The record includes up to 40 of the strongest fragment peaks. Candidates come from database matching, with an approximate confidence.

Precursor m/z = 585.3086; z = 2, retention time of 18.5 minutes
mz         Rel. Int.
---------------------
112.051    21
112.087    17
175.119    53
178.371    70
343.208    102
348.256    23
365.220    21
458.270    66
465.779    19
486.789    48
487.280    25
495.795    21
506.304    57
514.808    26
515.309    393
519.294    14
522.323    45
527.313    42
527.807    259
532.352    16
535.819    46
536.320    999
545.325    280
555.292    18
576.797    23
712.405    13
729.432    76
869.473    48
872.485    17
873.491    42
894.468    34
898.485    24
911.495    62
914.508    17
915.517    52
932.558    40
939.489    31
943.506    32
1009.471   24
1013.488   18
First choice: (tmtpro)-ARQS(ph)PAR (fairly confident, 90%)
Chemical formula: C39[13C]7H82N15[15N]2O16P; Theoretical neutral mass: 1168.6039 Da; Bonds covered: 3 of 6; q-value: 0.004; Order not fixed by the main ion series: A1-R2, Q3-S4, P5-A6
Annotation: 536.320 -> prec-98^2, 343.208 -> y3, 729.432 -> b4-98, 175.119 -> y1, 576.797 -> prec-17^2, 348.256 -> a1, 365.220 -> b4-98^2, 112.087 -> R-17 immonium, 532.352 -> b2

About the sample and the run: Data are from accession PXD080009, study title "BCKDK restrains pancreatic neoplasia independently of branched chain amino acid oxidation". Derived from Mus musculus. Sample conditions: material: pancreas tissue; extract: phosphopeptide enrichment (Fe-NTA). Enzymatic digestion was performed using trypsin. Mass spectrometer Orbitrap Fusion Lumos, fragmentation HCD.